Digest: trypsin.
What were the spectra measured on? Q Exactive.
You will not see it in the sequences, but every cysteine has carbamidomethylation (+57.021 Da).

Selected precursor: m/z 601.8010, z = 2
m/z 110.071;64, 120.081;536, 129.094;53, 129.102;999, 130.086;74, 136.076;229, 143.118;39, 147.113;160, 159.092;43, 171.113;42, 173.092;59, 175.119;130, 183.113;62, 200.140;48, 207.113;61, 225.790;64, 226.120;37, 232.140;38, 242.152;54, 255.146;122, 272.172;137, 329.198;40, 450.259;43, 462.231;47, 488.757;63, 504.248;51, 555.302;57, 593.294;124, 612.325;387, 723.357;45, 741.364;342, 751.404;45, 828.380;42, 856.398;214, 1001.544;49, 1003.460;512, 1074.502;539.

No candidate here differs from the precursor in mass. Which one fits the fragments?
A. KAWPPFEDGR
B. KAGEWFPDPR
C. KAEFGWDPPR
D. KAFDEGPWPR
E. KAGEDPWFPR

(D)
Matching the b and y ions to the spectrum gives 5 for A, 5 for B, 5 for C, 10 for D and 5 for E.

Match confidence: 0.99
Assignments: y9 (1074.502), immonium F (120.081), y8 (1003.460), y5 (612.325), y6 (741.364), y7 (856.398), y2 (272.172), y1 (175.119), p-NH3(2+) (593.294), y2-NH3 (255.146), b2-NH3 (183.113), y4 (555.302), b2 (200.140), b4 (462.231), y6-H2O (723.357), immonium W (159.092), b3-H2O (329.198)